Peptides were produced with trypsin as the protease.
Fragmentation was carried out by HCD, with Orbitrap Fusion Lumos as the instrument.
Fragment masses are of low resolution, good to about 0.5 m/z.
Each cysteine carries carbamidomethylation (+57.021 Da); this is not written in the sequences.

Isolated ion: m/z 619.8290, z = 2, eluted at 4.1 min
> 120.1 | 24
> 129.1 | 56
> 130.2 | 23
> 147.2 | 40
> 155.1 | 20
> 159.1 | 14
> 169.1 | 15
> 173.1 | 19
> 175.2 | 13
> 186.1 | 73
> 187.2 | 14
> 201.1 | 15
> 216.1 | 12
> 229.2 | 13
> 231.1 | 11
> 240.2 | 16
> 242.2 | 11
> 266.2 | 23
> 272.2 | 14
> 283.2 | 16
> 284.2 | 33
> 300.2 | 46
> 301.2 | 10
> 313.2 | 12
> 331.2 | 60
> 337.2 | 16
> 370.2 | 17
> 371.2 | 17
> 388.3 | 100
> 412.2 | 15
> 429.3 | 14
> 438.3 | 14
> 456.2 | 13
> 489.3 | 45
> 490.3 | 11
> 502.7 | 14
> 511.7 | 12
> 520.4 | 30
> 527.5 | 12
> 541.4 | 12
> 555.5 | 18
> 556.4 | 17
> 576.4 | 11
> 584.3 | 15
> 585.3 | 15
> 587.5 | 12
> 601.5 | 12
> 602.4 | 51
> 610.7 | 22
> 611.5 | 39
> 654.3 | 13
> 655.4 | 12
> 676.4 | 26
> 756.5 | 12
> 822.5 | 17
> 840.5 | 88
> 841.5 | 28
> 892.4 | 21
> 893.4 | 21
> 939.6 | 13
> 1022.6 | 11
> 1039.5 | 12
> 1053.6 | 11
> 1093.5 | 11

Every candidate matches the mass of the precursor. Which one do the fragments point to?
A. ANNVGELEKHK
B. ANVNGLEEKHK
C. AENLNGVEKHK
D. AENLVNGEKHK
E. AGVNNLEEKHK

Candidate A, ANNVGELEKHK.

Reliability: 0.99
Ions assigned:
| m/z | ion |
|---|---|
| 129.1 | y1-18 |
| 147.2 | y1 |
| 169.1 | b2-17 |
| 186.1 | b2 |
| 266.2 | y2-18 |
| 272.2 | a3 |
| 283.2 | b3-17 |
| 284.2 | y2 |
| 300.2 | b3 |
| 371.2 | a4 |
| 412.2 | y3 |
| 438.3 | b5-18 |
| 456.2 | b5 |
| 527.5 | y9^2+ |
| 541.4 | y4 |
| 584.3 | y10^2+ |
| 585.3 | b6 |
| 654.3 | y5 |
| 822.5 | y7-18 |
| 840.5 | y7 |
| 841.5 | y7 isotope |
| 939.6 | y8 |
| 1053.6 | y9 |